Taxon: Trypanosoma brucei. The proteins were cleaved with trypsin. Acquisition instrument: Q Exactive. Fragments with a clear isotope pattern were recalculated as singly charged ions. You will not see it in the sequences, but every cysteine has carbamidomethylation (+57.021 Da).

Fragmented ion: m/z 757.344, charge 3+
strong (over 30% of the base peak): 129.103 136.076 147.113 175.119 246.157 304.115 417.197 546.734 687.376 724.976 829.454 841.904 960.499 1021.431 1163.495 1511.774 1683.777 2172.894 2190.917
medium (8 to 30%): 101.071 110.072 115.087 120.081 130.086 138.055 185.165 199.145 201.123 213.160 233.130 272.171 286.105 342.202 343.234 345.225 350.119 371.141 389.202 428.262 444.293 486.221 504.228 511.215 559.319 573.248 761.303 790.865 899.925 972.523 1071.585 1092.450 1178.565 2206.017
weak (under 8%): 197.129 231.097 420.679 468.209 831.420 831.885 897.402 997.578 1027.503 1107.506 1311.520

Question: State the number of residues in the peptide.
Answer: A total of 21 residues.

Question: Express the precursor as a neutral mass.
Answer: Taking the proton mass 1.00728 off the m/z and then multiplying by 3 gives 2269.010 Da.

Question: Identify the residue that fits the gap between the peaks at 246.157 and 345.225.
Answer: Gap 99.068: valine (V), residue mass 99.068.

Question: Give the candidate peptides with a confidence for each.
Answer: ADRDESSPYAAM(ox)MAAQDVVAR
Estimated confidence: 90%
Competing matches: ADRDESSPYAAMM(ox)AAQDVVAR [10%]
Same sequence; the site is what is uncertain.

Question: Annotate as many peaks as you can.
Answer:
- y1, 175.119
- y2, 246.157
- y3, 345.225
- y4, 444.293
- y5, 559.319
- y6, 687.376
- y8, 829.454
- y9, 960.499
- y11, 1178.565
- y16, 1683.777
- b7, 761.303
- b9, 1021.431
- b9++, 511.215
- b10, 1092.450
- b10++, 546.734
- b11, 1163.495
- b8-H2O++, 420.679
- b11-H2O++, 573.248
- internal VV, 199.145
- internal ESS-H2O, 286.105
- internal ESS, 304.115
- internal AM(ox)M, 350.119
- imm. Q, 101.071
- imm. Y, 136.076

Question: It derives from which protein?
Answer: Small ribosomal subunit protein uS11 (RPS14, P19800), residues 57 to 77.

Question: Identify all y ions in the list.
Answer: y1, y2, y3, y4, y5, y6, y8, y9, y11 and y16.

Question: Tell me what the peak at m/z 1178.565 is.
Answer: m/z 1178.565 is identified as y11, representing the last 11 residues (AMMAAQDVVAR), charge 1+.